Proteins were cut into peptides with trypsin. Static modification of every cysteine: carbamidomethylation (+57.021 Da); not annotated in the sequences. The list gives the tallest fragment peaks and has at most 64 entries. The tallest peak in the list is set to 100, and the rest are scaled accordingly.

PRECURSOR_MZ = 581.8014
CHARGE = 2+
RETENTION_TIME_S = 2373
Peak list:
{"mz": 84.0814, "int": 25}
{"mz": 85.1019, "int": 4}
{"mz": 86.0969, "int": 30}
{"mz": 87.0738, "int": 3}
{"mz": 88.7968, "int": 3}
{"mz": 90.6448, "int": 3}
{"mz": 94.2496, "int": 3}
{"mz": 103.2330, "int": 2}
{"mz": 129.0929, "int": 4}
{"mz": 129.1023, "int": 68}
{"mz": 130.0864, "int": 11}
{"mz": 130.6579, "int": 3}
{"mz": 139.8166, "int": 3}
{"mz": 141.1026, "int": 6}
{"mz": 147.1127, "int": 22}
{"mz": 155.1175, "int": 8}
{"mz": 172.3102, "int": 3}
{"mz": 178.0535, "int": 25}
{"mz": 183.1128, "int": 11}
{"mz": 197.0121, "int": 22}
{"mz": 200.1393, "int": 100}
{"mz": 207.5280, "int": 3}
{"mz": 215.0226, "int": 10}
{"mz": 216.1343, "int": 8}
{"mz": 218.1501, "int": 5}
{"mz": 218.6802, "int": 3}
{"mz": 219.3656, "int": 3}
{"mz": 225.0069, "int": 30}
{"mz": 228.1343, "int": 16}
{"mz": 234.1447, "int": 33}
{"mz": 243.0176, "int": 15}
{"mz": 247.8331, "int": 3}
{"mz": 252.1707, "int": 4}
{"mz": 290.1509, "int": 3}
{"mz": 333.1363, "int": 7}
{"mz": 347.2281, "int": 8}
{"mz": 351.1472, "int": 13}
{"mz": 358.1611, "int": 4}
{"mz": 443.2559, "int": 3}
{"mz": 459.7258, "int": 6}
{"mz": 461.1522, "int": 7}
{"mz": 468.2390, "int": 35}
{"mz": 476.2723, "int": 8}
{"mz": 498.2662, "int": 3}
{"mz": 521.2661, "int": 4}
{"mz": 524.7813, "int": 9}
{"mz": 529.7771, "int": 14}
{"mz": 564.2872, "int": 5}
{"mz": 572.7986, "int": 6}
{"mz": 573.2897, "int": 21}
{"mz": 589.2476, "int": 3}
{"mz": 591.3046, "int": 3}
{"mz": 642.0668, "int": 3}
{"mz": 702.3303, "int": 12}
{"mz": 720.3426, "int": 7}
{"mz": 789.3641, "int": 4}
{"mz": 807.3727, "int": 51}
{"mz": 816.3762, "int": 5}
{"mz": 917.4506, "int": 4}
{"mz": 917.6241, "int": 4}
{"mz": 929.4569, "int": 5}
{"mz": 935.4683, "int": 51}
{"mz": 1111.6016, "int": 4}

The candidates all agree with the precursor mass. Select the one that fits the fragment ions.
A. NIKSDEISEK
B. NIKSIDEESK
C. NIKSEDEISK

The peptide is NIKSEDEISK (C).

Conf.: 0.99
Annotated peaks: 147.1127 y1 | 234.1447 y2 | 347.2281 y3 | 476.2723 y4 | 591.3046 y5 | 720.3426 y6 | 807.3727 y7 | 935.4683 y8 | 468.2390 y8++ | 524.7813 y9++ | 228.1343 b2 | 443.2559 b4 | 816.3762 b7 | 929.4569 b8 | 129.1023 y1-H2O | 130.0864 y1-NH3 | 216.1343 y2-H2O | 702.3303 y6-H2O | 789.3641 y7-H2O | 917.4506 y8-H2O | 459.7258 y8-NH3++ | 200.1393 a2 | 572.7986 p-H2O++ | 573.2897 p-NH3++ | 358.1611 int(DEI) | 461.1522 int(SEDE) | 84.0814 imm. K-NH3 | 86.0969 imm. L/I